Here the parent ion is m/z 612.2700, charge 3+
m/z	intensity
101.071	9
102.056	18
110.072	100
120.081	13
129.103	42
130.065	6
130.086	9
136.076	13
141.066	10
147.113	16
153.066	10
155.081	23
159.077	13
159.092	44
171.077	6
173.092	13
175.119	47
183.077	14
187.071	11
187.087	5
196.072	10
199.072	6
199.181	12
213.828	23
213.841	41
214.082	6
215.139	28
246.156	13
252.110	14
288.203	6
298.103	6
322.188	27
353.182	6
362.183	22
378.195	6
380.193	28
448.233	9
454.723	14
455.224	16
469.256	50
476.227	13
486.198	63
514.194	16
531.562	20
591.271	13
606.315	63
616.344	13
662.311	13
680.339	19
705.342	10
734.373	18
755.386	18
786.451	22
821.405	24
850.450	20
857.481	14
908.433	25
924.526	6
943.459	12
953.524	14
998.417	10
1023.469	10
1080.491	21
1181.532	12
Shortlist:
#1 ELHNC(+57.02)TGN(+0.98)SSQHFFR | confident
Elemental formula: C77H111N25O26S
Monoisotopic mass: 1833.7853 Da
Share of listed intensity explained: 50%
Backbone bonds with an ion: 12 of 14
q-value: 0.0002
Neutral mass: 1833.788 Da
Peak assignments: 101.071 [Imm-Q]; 102.056 [a1]; 110.072 [Imm-H]; 120.081 [Imm-F]; 141.066 [TG-H2O internal]; 159.077 [TG internal]; 175.119 [y1]; 215.139 [a2]; 252.110 [HN internal]; 322.188 [y2]; 362.183 [b3-H2O]; 380.193 [b3]; 454.723 [y7++]; 469.256 [y3]; 476.227 [b4-H2O]; 531.562 [y13+++]; 591.271 [y10++]; 606.315 [y4]; 734.373 [y5]; 821.405 [y6]; 908.433 [y7]; 1023.469 [y8]; 1080.491 [y9]; 1181.532 [y10]

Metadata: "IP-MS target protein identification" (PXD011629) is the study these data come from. Experimental condition: material: SDS-PAGE gel band of immunoprecipitate; treatment: immunoprecipitation with monoclonal antibody; extract: antibody pull-down, in-gel digest. Peptides were produced with trypsin as the protease. Fragmentation type: HCD.